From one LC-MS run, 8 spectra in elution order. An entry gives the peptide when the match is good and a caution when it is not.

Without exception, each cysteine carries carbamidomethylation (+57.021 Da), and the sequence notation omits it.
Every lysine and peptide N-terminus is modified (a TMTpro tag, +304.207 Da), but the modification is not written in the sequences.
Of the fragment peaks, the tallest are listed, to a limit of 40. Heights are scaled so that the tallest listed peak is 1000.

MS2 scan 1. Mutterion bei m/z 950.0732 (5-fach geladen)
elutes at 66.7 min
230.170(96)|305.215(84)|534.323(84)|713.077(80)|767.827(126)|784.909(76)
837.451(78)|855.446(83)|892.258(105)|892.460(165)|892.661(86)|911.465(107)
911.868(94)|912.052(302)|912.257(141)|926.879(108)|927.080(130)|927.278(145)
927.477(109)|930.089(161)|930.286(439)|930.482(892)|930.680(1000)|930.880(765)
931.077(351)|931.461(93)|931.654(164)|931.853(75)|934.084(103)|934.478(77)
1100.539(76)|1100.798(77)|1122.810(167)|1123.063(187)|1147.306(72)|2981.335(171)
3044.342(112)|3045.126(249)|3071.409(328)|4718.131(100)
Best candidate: QKSDAEEDGVTGSQDEEDS(+79.97)KPKAEEDEILNR as its M+1 isotope
Certainty: unlikely
Other contenders: QKSDAEEDGVTGS(+79.97)QDEEDSKPKAEEDEILNR as its M+1 isotope [unlikely]; QKSDAEEDGVT(+79.97)GSQDEEDSKPKAEEDEILNR as its M+1 isotope [unlikely]
The site of the modification is ambiguous.
Assigned peaks for the first candidate:
| m/z | ion |
|---|---|
| 534.323 | b_4^2+ |
| 784.909 | b_9^2+ |
| 930.286 | parent-H3PO4^5+ |
| 305.215 | whole tag |
| 930.482 | parent-H3PO4^5+ 13C |
| 930.680 | parent-H3PO4^5+ 13C2 |
| 930.880 | parent-H3PO4^5+ 13C3 |

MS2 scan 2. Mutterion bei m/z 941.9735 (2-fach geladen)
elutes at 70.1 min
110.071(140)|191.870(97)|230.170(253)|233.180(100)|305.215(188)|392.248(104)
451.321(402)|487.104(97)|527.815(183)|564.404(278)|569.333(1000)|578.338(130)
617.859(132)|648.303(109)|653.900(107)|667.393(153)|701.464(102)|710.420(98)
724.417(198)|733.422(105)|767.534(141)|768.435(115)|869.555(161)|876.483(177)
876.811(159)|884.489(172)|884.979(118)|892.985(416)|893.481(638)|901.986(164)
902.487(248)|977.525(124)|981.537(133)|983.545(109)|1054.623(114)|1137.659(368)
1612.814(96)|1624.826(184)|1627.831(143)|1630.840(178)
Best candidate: MKGET(+79.97)PVNSTM
Certainty: confident
Precursor error: +5.2 ppm | Intensity explained: 42% | Backbone bonds with an ion: 2 of 10 | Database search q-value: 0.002
Assigned peaks:
| m/z | ion |
|---|---|
| 648.303 | y_6 |
| 1054.623 | b_4 |
| 1137.659 | b_5-H3PO4 |
| 569.333 | b_5-H3PO4^2+ |
| 617.859 | b_6-H3PO4^2+ |
| 667.393 | b_7-H3PO4^2+ |
| 724.417 | b_8-H3PO4^2+ |
| 892.985 | parent-H3PO4^2+ |
| 305.215 | whole tag |
| 893.481 | parent-H3PO4^2+ 13C |

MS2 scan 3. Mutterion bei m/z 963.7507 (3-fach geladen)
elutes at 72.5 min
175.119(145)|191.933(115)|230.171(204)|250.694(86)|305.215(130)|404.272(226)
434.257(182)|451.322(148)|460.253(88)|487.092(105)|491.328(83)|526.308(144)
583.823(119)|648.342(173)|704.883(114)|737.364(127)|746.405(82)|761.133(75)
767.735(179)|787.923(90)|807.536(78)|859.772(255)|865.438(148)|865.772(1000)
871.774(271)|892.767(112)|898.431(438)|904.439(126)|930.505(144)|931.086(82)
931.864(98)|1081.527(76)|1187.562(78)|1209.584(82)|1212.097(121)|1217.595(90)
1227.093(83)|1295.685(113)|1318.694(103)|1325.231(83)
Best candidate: ESSES(+79.97)T(+79.97)NTT(+79.97)IEDEDTKVR
Certainty: unlikely
Other contenders: ESSES(+79.97)TNT(+79.97)T(+79.97)IEDEDTKVR [unlikely]; ESSEST(+79.97)NT(+79.97)T(+79.97)IEDEDTKVR [unlikely]; ESSES(+79.97)T(+79.97)NT(+79.97)TIEDEDTKVR [unlikely]
The site of the modification is ambiguous.
Assigned peaks for the first candidate:
| m/z | ion |
|---|---|
| 175.119 | y_1 |
| 807.536 | y_4 |
| 404.272 | y_4^2+ |
| 526.308 | y_6^2+ |
| 583.823 | y_7^2+ |
| 1295.685 | y_8 |
| 648.342 | y_8^2+ |
| 704.883 | y_9^2+ |
| 434.257 | b_1 |
| 737.364 | b_4 |
| 746.405 | y_10-H3PO4^2+ |
| 931.086 | parent-H3PO4^3+ |
| 305.215 | whole tag |

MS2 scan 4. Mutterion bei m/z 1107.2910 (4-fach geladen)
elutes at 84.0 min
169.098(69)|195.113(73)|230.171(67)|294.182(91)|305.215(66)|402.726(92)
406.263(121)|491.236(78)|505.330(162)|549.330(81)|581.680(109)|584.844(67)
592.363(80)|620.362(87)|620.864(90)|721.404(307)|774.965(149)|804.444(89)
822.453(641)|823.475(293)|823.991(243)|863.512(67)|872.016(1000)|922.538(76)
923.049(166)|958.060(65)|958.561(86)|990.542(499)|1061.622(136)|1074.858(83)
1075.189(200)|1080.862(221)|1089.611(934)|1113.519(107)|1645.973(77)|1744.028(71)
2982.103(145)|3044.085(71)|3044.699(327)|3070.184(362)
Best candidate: VSETPAVPPVS(+79.97)EDDEDDDDDATPPPVIAPRPEHTK
Certainty: possible
Assigned peaks:
| m/z | ion |
|---|---|
| 584.844 | y_7^2+ |
| 774.965 | y_11^2+ |
| 1645.973 | y_12 |
| 549.330 | y_12^3+ |
| 872.016 | y_13^2+ |
| 581.680 | y_13^3+ |
| 922.538 | y_14^2+ |
| 958.060 | y_15^2+ |
| 620.362 | b_3 |
| 721.404 | b_4 |
| 863.512 | y_13-NH3^2+ |
| 592.363 | a_3 |
| 294.182 | internal VPP |
| 305.215 | whole tag |
| 958.561 | y_15^2+ 13C |

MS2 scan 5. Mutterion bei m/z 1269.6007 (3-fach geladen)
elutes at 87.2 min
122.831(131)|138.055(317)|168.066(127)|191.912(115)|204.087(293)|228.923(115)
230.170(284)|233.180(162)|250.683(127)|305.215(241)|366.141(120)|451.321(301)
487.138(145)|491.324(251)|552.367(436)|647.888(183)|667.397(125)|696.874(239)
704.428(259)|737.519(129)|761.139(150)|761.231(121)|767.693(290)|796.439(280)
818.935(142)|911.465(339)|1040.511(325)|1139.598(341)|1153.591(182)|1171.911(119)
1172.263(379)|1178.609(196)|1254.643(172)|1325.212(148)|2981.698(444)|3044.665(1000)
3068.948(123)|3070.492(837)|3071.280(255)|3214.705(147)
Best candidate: KSS(+79.97)SSVQLMESS(+79.97)ESTNTTIEDEDTK as its M+1 isotope
Certainty: unlikely
Other contenders: KSS(+79.97)SSVQLMESSES(+79.97)TNTTIEDEDTK as its M+1 isotope [unlikely]; KSS(+79.97)SSVQLMES(+79.97)SESTNTTIEDEDTK as its M+1 isotope [unlikely]; KSSS(+79.97)SVQLMESS(+79.97)ESTNTTIEDEDTK as its M+1 isotope [unlikely]
The site of the modification is ambiguous.
Assigned peaks for the first candidate:
| m/z | ion |
|---|---|
| 451.321 | y_1 |
| 552.367 | y_2 |
| 667.397 | y_3 |
| 796.439 | y_4 |
| 911.465 | y_5 |
| 1040.511 | y_6 |
| 1153.591 | y_7 |
| 1254.643 | y_8 |
| 737.519 | b_1 |
| 696.874 | b_7^2+ |
| 818.935 | b_9^2+ |
| 647.888 | b_7-H3PO4^2+ |
| 704.428 | b_8-H3PO4^2+ |
| 305.215 | whole tag |

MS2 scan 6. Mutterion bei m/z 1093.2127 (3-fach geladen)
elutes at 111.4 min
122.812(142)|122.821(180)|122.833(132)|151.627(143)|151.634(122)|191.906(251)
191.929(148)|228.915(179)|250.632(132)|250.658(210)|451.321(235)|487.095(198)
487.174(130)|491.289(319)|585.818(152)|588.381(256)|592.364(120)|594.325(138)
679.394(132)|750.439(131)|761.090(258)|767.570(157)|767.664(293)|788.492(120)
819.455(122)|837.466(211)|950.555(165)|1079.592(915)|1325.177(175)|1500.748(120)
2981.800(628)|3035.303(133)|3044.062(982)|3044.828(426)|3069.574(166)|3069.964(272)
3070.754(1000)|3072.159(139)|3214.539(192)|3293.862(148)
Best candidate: SSLSASLEPDSLGLGSANSS(+79.97)QDSLHK as its M+2 isotope
Certainty: possible
Other contenders: SSLSASLEPDSLGLGSANS(+79.97)SQDSLHK as its M+2 isotope [unlikely]; SSLSASLEPDS(+79.97)LGLGSANSSQDSLHK as its M+2 isotope [unlikely]; SSLSASLEPDSLGLGS(+79.97)ANSSQDSLHK as its M+2 isotope [unlikely]
The site of the modification is ambiguous.
Assigned peaks for the first candidate:
| m/z | ion |
|---|---|
| 451.321 | y_1 |
| 588.381 | y_2 |
| 788.492 | y_4 |
| 592.364 | b_3 |
| 679.394 | b_4 |
| 750.439 | b_5 |
| 837.466 | b_6 |
| 950.555 | b_7 |
| 1079.592 | b_8 |
| 594.325 | y_8-H3PO4^2+ |
| 819.455 | b_6-H2O |

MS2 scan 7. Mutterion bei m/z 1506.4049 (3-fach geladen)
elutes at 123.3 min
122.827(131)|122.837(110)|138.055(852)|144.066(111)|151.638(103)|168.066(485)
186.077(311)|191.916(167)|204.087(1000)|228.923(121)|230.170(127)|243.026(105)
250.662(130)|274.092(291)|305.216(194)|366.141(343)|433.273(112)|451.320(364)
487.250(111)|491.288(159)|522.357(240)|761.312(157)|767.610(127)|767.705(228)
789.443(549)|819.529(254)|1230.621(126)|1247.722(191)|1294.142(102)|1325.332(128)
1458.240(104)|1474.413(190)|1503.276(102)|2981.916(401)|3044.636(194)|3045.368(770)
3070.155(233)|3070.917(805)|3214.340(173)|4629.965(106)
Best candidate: GALQDGPTADANGLAS(+79.97)VAASSAERSPGTSMN(+0.98)GLEEPSIAK
Certainty: unlikely
Other contenders: GALQDGPTADANGLASVAASSAERS(+79.97)PGTSMNGLEEPSIAK as its M+1 isotope [unlikely]; GALQDGPTADAN(+0.98)GLAS(+79.97)VAASSAERSPGTSMNGLEEPSIAK [unlikely]; GALQDGPTADANGLASVAASSAERSPGTS(+79.97)MNGLEEPSIAK as its M+1 isotope [unlikely]
Assigned peaks for the first candidate:
| m/z | ion |
|---|---|
| 451.320 | y_1 |
| 522.357 | y_2 |
| 819.529 | y_5 |
| 1247.722 | y_9 |
| 433.273 | b_2 |
| 789.443 | b_5 |
| 1230.621 | b_10 |
| 305.216 | whole tag |

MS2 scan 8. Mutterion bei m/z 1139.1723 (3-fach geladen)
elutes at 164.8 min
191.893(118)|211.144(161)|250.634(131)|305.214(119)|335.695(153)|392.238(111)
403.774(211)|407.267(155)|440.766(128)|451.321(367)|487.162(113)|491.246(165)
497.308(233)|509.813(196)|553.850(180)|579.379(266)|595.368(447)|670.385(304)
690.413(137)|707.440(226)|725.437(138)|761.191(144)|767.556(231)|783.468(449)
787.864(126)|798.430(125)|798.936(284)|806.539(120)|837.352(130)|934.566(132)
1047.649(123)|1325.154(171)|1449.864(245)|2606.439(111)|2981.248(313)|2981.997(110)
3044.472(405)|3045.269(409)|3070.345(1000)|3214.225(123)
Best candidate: VEHLPLLTIEPPS(+79.97)DS(+79.97)SVELS(+79.97)DRS(+79.97)DR
Certainty: unlikely
Other contenders: VEHLPLLTIEPPS(+79.97)DSS(+79.97)VELS(+79.97)DRS(+79.97)DR [unlikely]; VEHLPLLTIEPPSDS(+79.97)S(+79.97)VELS(+79.97)DRS(+79.97)DR [unlikely]; VEHLPLLTIEPPS(+79.97)DS(+79.97)S(+79.97)VELSDRS(+79.97)DR [unlikely]
The site of the modification is ambiguous.
Assigned peaks for the first candidate:
| m/z | ion |
|---|---|
| 670.385 | b_3 |
| 335.695 | b_3^2+ |
| 783.468 | b_4 |
| 392.238 | b_4^2+ |
| 440.766 | b_5^2+ |
| 497.308 | b_6^2+ |
| 553.850 | b_7^2+ |
| 1449.864 | b_10 |
| 725.437 | b_10^2+ |
| 595.368 | b_8-H2O^2+ |
| 305.214 | whole tag |

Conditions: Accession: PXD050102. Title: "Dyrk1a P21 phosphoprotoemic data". The sample was sourced from Mus musculus. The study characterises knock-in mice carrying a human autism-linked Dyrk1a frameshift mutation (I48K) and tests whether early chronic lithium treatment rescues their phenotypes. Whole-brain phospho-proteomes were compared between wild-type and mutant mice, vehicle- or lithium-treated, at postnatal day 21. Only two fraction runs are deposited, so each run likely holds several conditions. Recorded for this sample: material: whole brain; time: postnatal day 21; extract: phosphopeptide immunoaffinity enrichment. The enzyme used for digestion was trypsin. The spectra come from Orbitrap Fusion, and fragmentation was by HCD.